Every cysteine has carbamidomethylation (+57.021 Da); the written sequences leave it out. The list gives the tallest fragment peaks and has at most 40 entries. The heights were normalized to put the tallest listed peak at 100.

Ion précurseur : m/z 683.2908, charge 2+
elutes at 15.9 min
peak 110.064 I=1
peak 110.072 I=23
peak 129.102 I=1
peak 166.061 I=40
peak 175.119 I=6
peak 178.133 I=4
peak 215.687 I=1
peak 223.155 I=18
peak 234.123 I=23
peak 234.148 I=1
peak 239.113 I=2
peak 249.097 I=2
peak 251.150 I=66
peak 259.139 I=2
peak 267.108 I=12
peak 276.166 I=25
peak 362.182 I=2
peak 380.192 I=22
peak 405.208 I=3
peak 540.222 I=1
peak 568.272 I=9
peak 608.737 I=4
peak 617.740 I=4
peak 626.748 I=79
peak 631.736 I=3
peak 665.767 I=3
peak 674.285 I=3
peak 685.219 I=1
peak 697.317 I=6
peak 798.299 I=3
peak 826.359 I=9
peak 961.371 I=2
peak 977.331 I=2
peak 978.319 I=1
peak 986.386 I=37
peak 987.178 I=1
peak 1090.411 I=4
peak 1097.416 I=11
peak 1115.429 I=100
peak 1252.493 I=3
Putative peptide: IHECEEYETR (99%)
Mods: only the fixed ones
Molecular formula: C56H84N16O22S
Theoretical neutral mass: 1364.5667 Da
Precursor mass error: +0.3 ppm
Intensity explained: 83%
Backbone bonds with an ion: 9 of 9
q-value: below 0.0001
Source protein: Uncharacterized protein (100118565, A0A7M6UW47)
Protein positions: 324-333
Taxon: Nasonia vitripennis
Stretches of unproven order: none
Fragment matches:
- immonium H, 110.072
- y(1), 175.119
- a(2), 223.155
- internal HE-CO, 239.113
- internal HE-H2O, 249.097
- b(2), 251.150
- y(2)-NH3, 259.139
- internal HE, 267.108
- y(2), 276.166
- b(3)-H2O, 362.182
- b(3), 380.192
- y(3), 405.208
- b(4), 540.222
- y(4), 568.272
- y(9)-H2O^2+, 617.740
- y(9)^2+, 626.748
- prec-H2O^2+, 674.285
- y(5), 697.317
- y(6), 826.359
- b(7), 961.371
- y(7), 986.386
- b(8), 1090.411
- y(8)-H2O, 1097.416
- y(8), 1115.429
- y(9), 1252.493

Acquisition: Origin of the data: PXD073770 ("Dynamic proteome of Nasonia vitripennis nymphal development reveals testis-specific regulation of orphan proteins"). Sample species: Nasonia vitripennis. Digestion: trypsin. Tandem mass spectra were obtained on Q Exactive HF.